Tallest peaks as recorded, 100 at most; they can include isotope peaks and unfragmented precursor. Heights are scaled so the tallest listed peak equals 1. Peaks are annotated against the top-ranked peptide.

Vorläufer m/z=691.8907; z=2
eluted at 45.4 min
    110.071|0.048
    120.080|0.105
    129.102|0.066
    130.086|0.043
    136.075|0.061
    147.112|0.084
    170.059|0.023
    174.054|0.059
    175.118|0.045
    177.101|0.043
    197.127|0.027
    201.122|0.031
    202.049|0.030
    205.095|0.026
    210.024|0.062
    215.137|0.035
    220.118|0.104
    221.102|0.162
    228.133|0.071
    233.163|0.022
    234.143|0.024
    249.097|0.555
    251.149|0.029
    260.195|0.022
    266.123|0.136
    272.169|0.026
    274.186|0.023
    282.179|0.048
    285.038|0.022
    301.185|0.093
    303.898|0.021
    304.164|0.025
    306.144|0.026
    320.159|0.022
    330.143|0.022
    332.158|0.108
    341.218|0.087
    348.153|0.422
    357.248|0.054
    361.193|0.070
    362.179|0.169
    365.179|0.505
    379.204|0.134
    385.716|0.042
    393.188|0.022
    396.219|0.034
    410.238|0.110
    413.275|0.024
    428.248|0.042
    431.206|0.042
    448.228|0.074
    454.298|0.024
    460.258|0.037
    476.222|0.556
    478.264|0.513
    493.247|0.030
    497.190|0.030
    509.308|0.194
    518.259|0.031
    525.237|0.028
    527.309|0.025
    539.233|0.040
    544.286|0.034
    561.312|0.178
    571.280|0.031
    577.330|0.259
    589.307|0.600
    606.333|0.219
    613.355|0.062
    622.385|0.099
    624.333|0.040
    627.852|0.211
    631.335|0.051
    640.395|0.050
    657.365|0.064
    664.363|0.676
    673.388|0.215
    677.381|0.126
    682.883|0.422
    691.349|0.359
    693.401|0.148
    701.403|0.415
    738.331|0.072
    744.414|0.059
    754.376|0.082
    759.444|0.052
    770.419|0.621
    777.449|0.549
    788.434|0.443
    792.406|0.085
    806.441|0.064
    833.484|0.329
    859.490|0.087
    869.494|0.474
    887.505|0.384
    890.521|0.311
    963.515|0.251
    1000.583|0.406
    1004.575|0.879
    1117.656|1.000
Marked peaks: 147.11: y1+ +K, 365.18: y2+ +W[Dioxidation], 478.26: y3+ +I, 577.33: y4+ +V, 664.36: y5+ +S, 777.45: y6+ +L, 890.52: y7+ +L, 1004.58: y8+ +N, 1117.66: y9+ +L, 627.85: y10++ +H, 266.12: b2+ +QH, 379.20: b3+ +L, 493.25: b4+ +N, 606.33: b5+ +L, 806.44: b7+ +LS, 129.10: y1-H2O+, 130.09: y1-NH3+, 348.15: y2-NH3+, 759.44: y6-H2O+, 249.10: b2-NH3+, 361.19: b3-H2O+, 362.18: b3-NH3+, 476.22: b4-NH3+, 589.31: b5-NH3+, 701.40: b6-H2O+, 788.43: b7-H2O+, 887.51: b8-H2O+, 1000.58: b9-H2O+, 682.88: p-H2O++, 201.12: int. LS, 228.13: int. LN, 251.15: int. HL, 304.16: int. IW[Dioxidation]-CO, 332.16: int. IW[Dioxidation], 341.22: int. LNL, 413.28: int. LLSV, 428.25: int. NLLS, 454.30: int. LNLL, 518.26: int. SVIW[Dioxidation], 110.07: imm H
Potential peptides:
  QHLNLLSVIW[Dioxidation]K - good, 90%
Modified residues: dioxidation on W10 | Molecular formula: C64H103N17O17 | Calculated monoisotopic mass: 1381.7718 Da | Error: -3.6 ppm | Backbone bonds with an ion: 10 of 10 | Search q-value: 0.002 | Source protein: Alpha-1,4 glucan phosphorylase (PPAR00522_LOCUS10682, A0A7S0V133) | Neutral mass: 1381.767 Da | Residues the ladder does not order: none

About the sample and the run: The sample is from Polytomella sp. SAG 198.80. The sample: strain: SAG 198.80; material: cells; medium: HAP medium with acetate (1 gC/L); time: exponential growth phase. Protease: trypsin. Tandem mass spectra were obtained on Q Exactive HF.